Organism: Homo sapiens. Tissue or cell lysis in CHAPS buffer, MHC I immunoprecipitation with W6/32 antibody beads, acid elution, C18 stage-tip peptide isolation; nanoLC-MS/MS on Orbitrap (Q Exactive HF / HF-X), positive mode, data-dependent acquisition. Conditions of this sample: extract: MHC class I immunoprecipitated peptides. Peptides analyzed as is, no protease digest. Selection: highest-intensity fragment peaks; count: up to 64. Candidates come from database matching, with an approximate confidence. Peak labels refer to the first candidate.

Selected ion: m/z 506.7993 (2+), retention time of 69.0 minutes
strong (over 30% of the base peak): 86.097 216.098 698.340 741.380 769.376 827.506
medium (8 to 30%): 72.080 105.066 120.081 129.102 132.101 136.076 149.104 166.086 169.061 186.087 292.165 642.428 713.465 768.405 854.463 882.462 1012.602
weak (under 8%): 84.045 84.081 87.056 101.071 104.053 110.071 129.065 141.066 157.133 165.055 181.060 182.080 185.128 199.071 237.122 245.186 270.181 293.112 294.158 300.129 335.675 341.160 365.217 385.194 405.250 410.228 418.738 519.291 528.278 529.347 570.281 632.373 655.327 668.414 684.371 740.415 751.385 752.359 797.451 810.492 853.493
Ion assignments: {"y(1) +L": 132.10, "y(2) +I": 245.19, "y(4) +RQ": 529.35, "y(5) +L": 642.43, "y(6) +A": 713.47, "y(7) +N": 827.51, "b(2) +GQ": 186.09, "b(3) +N": 300.13, "b(7)": 768.41, "b(2)-NH3": 169.06, "b(7)-NH3": 751.39, "a(7)": 740.42, "Q-NH3 immonium": 84.05, "L/I immonium": 86.10, "N immonium": 87.06, "Q immonium": 101.07}
Proposed sequence: GQNALRQIL
P(correct): 0.99
PTMs: none | Elemental formula: C43H77N15O13 | Error: +1.5 ppm | Backbone bonds with an ion: 6 of 8 | Species: Homo sapiens | Neutral mass: 1011.584 Da | Order not shown by the fragments: G1-Q2, R6-Q7